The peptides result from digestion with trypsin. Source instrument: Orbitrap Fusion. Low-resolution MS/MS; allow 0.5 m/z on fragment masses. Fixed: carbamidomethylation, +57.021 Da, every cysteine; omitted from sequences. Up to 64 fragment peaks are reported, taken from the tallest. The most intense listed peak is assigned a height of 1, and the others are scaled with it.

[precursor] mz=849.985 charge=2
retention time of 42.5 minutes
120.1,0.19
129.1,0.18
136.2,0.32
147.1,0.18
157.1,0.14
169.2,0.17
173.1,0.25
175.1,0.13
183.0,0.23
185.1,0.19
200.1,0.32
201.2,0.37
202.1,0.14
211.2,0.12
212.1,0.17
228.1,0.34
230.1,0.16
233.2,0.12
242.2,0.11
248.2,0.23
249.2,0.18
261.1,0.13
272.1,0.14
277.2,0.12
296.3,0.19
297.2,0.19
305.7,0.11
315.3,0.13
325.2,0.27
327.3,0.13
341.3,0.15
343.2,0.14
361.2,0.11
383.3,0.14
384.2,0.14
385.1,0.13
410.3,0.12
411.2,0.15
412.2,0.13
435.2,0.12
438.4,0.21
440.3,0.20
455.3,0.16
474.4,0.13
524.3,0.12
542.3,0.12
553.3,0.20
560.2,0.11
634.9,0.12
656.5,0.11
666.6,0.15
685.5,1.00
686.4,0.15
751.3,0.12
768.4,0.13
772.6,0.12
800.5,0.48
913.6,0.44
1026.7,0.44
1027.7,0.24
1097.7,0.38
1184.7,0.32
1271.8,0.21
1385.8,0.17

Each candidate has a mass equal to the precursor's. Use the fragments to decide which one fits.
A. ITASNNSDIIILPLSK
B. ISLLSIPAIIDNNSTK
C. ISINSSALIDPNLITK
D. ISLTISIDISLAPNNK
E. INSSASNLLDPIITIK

C, that is, ISINSSALIDPNLITK. b and y ions matched: 1 for A, 4 for B, 13 for C, 6 for D and 6 for E.

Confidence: very strong
Marked peaks: 685.5 [y6], 800.5 [y7], 913.6 [y8], 1026.7 [y9], 1097.7 [y10], 201.2 [b2], 1184.7 [y11], 173.1 [a2], 1027.7 [y9 M+1], 248.2 [y2], 1271.8 [y12], 296.3 [b3-H2O], 147.1 [y1], 129.1 [y1-H2O], 1385.8 [y13], 686.4 [y6 M+1], 411.2 [b4-NH3], 343.2 [y3-H2O], 768.4 [b8-H2O], 474.4 [y4], 410.3 [b4-H2O], 656.5 [b7-NH3], 361.2 [y3]